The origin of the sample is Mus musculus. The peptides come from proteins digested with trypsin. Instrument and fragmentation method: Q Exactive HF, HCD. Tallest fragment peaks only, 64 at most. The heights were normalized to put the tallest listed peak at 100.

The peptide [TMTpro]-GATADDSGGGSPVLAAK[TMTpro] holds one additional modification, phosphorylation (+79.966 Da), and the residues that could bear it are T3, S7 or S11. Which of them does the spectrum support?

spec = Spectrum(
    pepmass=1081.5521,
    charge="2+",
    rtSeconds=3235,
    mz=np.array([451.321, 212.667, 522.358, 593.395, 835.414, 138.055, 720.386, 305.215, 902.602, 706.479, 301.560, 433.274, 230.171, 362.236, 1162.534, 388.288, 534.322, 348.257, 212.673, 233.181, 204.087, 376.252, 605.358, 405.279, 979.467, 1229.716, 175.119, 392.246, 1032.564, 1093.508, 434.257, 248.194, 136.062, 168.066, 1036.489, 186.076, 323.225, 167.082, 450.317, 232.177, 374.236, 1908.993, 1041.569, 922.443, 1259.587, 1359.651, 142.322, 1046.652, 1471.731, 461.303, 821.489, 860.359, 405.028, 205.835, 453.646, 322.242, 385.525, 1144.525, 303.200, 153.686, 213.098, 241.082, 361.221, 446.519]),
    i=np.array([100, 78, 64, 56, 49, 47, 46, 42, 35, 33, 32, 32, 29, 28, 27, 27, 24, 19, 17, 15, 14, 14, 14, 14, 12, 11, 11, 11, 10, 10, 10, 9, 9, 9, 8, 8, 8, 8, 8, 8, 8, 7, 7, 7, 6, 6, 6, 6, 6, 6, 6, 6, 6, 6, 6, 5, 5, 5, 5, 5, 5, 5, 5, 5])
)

A fit to b8 at 979.467, b9 at 1036.489 and b10 at 1093.508 is obtained with S11 and not with S7. S11 fits b3 at 534.322, b5 at 720.386 and b6 at 835.414; the alternative, T3, fails to. Position of the modification: S11. Written out: [TMTpro]-GATADDSGGGS[Phospho]PVLAAK[TMTpro].

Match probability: 0.99
Fragment ions:
- 305.215: cleaved tag
- 362.236: b1
- 405.279: a2
- 433.274: b2
- 451.321: y1
- 522.358: y2
- 534.322: b3
- 593.395: y3
- 605.358: b4
- 706.479: y4
- 720.386: b5
- 835.414: b6
- 902.602: y6
- 922.443: b7
- 979.467: b8
- 1032.564: precursor-H3PO4(2+)
- 1036.489: b9
- 1093.508: b10
- 1162.534: b11-H3PO4
- 1229.716: y11-H3PO4
- 1259.587: b12-H3PO4
- 1471.731: b14-H3PO4